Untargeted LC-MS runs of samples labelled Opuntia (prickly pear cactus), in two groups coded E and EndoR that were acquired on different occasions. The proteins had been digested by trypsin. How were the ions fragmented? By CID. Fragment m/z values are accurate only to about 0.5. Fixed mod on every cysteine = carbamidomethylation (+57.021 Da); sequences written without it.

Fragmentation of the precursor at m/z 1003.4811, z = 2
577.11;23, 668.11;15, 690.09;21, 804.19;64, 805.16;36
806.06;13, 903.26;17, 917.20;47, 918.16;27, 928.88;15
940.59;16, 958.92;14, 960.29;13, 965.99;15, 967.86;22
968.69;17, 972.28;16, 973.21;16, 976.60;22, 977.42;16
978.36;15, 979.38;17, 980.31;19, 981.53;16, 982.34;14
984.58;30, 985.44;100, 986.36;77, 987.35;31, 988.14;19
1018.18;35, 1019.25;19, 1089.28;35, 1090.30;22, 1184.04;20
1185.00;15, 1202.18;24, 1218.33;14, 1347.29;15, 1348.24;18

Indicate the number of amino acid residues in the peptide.
Length: 19 residues.

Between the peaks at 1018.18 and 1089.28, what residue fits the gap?
Observed difference: 71.10. Matching residue: alanine (A). Residue mass: 71.04.

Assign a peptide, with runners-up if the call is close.
LSGGQSEEEATLNLNAMNK [0.99]

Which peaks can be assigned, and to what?
804.19 -> y7, 917.20 -> y8 or b9, 805.16 -> y7 iso1, 1089.28 -> y10, 1018.18 -> y9, 1202.18 -> b12, 577.11 -> y5, 1090.30 -> y10 iso1, 690.09 -> y6, 1019.25 -> y9 iso1, 903.26 -> y17^2, 1347.29 -> y12, 1218.33 -> y11

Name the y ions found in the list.
y5, y6, y7, y9, y10, y11, y12 and y17.

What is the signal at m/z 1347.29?
m/z 1347.29 represents y12, namely the last 12 residues (EEATLNLNAMNK), charge 1+.

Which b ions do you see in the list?
b12.

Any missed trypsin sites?
None.